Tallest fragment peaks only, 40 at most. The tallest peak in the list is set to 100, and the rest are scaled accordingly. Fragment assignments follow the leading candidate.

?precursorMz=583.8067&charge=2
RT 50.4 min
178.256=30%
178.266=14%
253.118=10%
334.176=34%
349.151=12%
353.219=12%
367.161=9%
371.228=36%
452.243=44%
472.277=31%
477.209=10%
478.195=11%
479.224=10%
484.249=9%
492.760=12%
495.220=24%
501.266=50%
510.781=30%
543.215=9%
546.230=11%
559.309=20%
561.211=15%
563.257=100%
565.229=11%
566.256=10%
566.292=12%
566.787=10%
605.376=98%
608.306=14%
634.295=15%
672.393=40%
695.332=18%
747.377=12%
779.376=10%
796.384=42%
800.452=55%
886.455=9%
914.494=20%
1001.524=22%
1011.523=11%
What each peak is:
y2: 253.118
y3: 367.161
y4: 495.220
y5: 608.306
y6: 695.332
y7: 796.384
b3: 371.228
b4: 472.277
b5: 559.309
b6: 672.393
b7: 800.452
b8: 914.494
b9: 1001.524
b9++: 501.266
y3-H2O: 349.151
y4-H2O: 477.209
y4-NH3: 478.195
b3-H2O: 353.219
Proposed peptides:
#1 KEITSLQNSF (prob. 99%)
PTMs: none | Molecular formula: C51H83N13O18 | Theoretical neutral mass: 1165.5979 Da | Precursor error: +0.8 ppm | Bonds covered: 7 of 9 | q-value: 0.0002 | From protein: Sarcolemmal membrane-associated protein (SLMAP, Q14BN4) | Species: Homo sapiens | Observed mass: 1165.599 Da | Residues whose order the peaks leave open: K1-I3

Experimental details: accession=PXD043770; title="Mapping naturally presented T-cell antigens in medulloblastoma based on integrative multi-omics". The sample originates from Homo sapiens. The sample: material: brain tumor tissue; clinical group: medulloblastoma; extract: HLA class I immunoprecipitation (W6/32). Digestion enzyme: none used. Fragmentation: CID; instrument: Orbitrap Fusion Lumos.